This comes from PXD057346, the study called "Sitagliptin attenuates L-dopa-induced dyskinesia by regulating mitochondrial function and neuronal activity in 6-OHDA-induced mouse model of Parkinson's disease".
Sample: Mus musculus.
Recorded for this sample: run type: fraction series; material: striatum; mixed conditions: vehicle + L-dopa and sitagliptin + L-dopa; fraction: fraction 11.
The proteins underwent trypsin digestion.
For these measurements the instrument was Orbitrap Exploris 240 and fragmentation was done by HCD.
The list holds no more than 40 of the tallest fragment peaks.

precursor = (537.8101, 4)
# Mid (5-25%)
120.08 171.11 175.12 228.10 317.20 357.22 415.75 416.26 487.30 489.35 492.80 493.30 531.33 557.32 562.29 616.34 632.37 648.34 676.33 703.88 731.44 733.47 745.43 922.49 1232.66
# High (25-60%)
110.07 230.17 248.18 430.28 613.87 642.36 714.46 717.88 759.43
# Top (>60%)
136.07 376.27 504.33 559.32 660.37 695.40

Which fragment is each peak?
376.27 is y1; 504.33 is y2; 714.46 is y4; 492.80 is y6++; 557.32 is y7++; 613.87 is y8++; 695.40 is y9++; 317.20 is b1; 430.28 is b2; 559.32 is b3; 660.37 is b4; 759.43 is b5; 922.49 is b6; 717.88 is b10++; 487.30 is y2-NH3; 642.36 is b4-H2O; 531.33 is a3; 632.37 is a4; 731.44 is a5; 562.29 is YLER internal; 136.07 is immonium Y; 230.17 is whole tag

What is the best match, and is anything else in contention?
#1 (+229.16)-SLETVYLERNPLQK(+229.16) (prob. 99%)

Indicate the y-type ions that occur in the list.
y1, y2, y4, y6, y7, y8 and y9.